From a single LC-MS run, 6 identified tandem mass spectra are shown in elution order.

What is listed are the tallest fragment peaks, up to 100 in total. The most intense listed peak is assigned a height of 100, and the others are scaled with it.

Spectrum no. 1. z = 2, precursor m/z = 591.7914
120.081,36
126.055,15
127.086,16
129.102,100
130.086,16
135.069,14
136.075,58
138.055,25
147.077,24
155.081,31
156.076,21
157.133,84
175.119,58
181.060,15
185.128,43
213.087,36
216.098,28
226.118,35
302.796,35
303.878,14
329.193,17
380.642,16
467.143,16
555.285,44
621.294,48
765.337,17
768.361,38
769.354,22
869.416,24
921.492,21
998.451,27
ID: AIETFGSTGSGR (90%)
PTMs: none | Chemical formula: C49H79N15O19 | Intensity explained: 36% | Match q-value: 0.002 | Specificity: one end was not made by the enzyme
Annotated peaks: 120.081 [imm(F)]; 157.133 [a2]; 175.119 [y1]; 185.128 [b2]; 621.294 [y7]; 768.361 [y8]; 869.416 [y9]; 998.451 [y10]

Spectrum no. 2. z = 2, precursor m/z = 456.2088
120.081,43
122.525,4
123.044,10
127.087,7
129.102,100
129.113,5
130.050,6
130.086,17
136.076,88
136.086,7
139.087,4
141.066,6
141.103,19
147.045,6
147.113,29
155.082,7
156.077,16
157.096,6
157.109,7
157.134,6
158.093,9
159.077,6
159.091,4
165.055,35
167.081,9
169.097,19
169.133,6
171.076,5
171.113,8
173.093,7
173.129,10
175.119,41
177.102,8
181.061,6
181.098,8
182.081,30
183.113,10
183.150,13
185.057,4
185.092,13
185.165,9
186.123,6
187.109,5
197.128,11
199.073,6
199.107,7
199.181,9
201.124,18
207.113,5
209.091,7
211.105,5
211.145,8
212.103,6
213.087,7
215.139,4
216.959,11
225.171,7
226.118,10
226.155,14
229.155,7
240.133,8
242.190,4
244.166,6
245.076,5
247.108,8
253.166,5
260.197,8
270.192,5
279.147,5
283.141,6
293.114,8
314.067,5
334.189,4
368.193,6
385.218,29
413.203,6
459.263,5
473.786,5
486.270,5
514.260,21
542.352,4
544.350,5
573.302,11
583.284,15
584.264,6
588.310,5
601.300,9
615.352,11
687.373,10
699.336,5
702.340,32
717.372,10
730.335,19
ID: RLDESEY (95%)
PTMs: none | Chemical formula: C38H58N10O16 | Intensity explained: 27% | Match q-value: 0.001 | Specificity: one end was not made by the enzyme
Annotated peaks: 129.113 [a1]; 136.076 [imm(Y)]; 182.081 [y1]; 253.166 [b2-NH3]; 270.192 [b2]; 293.114 [y2-H2O]; 368.193 [b3-NH3]; 385.218 [b3]; 486.270 [a4]; 514.260 [b4]; 573.302 [a5]; 583.284 [b5-H2O]; 584.264 [b5-NH3]; 601.300 [b5]; 702.340 [a6]; 730.335 [b6]

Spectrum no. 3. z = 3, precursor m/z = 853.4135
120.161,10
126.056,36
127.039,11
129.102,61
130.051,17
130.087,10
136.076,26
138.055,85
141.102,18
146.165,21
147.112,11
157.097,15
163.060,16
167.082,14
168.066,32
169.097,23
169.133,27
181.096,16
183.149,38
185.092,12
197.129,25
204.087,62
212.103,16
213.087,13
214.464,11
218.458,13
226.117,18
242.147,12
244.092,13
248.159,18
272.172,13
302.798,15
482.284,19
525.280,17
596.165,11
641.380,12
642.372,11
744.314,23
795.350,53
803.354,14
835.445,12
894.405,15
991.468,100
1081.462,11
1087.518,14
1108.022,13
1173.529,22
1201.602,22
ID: GAIEGKSDATENPSPIPVSGGGSSDTK (90%)
PTMs: none | Chemical formula: C105H172N30O44 | Intensity explained: 31% | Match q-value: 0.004 | Specificity: one end was not made by the enzyme
Annotated peaks: 129.102 [y1-H2O]; 130.087 [y1-NH3]; 147.112 [y1]; 242.147 [b3]; 248.159 [y2]; 795.350 [y9]; 894.405 [y10]; 991.468 [y11]; 1087.518 [y12-NH3]; 1173.529 [b12]; 1201.602 [y13]

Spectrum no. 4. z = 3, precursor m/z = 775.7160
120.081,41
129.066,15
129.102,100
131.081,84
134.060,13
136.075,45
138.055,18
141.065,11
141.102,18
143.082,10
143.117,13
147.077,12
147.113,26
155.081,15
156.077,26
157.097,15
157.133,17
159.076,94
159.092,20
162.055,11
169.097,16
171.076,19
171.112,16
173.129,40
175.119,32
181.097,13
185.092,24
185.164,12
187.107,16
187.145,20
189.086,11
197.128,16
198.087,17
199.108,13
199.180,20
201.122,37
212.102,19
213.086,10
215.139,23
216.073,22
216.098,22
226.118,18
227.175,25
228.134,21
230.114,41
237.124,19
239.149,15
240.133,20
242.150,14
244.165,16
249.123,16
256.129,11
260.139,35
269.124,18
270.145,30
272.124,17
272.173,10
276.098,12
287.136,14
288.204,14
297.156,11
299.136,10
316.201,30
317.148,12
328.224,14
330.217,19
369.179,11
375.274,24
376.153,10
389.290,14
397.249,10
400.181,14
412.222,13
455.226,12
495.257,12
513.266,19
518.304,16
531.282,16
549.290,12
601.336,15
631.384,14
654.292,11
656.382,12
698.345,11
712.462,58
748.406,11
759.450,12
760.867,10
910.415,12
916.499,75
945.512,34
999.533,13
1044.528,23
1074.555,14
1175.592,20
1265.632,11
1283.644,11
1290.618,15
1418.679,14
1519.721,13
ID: SAAGGTFTLTQDTEGEQLGRGTK (99%)
PTMs: none | Chemical formula: C96H157N29O38 | Intensity explained: 32% | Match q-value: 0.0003 | Specificity: one end was not made by the enzyme
Annotated peaks: 120.081 [imm(F)]; 129.102 [y1-H2O]; 131.081 [a2]; 141.065 [b2-H2O]; 147.113 [y1]; 159.076 [b2]; 198.087 [int. GGT-H2O]; 212.102 [b3-H2O]; 216.098 [int. GGT]; 230.114 [b3]; 269.124 [b4-H2O]; 287.136 [b4]; 316.201 [y6 2+]; 518.304 [y5]; 631.384 [y6]; 759.450 [y7]; 945.512 [y9]; 1074.555 [y10]; 1175.592 [y11]; 1290.618 [y12]; 1418.679 [y13]; 1519.721 [y14]

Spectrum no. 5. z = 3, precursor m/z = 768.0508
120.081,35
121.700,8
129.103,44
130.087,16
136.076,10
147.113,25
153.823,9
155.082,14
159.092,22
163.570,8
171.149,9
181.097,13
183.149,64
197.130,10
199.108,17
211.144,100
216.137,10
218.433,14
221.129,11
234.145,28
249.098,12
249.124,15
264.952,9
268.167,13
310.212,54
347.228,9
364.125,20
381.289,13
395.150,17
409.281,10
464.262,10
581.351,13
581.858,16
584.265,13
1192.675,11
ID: PLVVPGINSDM(+15.99)GSDKNEWLSK (85%); or none of these (15%)
PTMs: oxidation on M11 | Chemical formula: C100H160N26O34S | Intensity explained: 62% | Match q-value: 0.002
Annotated peaks: 129.103 [y1-H2O]; 130.087 [y1-NH3]; 147.113 [y1]; 155.082 [int. PG]; 159.092 [imm(W)]; 183.149 [a2]; 197.130 [int. VP]; 211.144 [b2]; 216.137 [y2-H2O]; 234.145 [y2]; 268.167 [int. PGI]; 310.212 [b3]; 347.228 [y3]; 409.281 [b4]; 584.265 [int. PGINSD]

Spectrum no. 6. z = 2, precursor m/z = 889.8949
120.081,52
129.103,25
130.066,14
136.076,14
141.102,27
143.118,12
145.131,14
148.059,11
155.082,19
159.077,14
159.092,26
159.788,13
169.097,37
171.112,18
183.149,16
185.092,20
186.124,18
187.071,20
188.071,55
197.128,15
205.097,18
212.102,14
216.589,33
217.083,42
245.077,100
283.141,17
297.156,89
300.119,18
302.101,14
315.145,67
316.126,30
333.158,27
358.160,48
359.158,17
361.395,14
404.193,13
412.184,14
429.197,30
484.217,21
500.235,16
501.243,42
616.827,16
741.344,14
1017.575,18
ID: DEIAAGTTFADADPAQW (99%)
PTMs: none | Chemical formula: C78H111N19O29 | Intensity explained: 64% | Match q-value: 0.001 | Specificity: one end was not made by the enzyme
Annotated peaks: 120.081 [imm(F)]; 141.102 [int. PA-CO]; 159.077 [int. GT]; 159.092 [imm(W)]; 169.097 [int. PA]; 187.071 [int. AD]; 205.097 [y1]; 217.083 [a2]; 245.077 [b2]; 297.156 [int. PAQ]; 315.145 [y2-H2O]; 316.126 [y2-NH3]; 333.158 [y2]; 358.160 [b3]; 404.193 [y3]; 412.184 [int. DPAQ]; 429.197 [b4]; 484.217 [y4-NH3]; 500.235 [b5]; 501.243 [y4]; 741.344 [b8-H2O]

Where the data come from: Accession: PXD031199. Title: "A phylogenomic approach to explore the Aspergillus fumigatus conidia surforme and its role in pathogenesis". Recorded for this sample: material: conidial surface peptides (trypsin shaving); medium: potato dextrose agar. The peptides result from digestion with trypsin. The mass spectrometer was Q Exactive HF.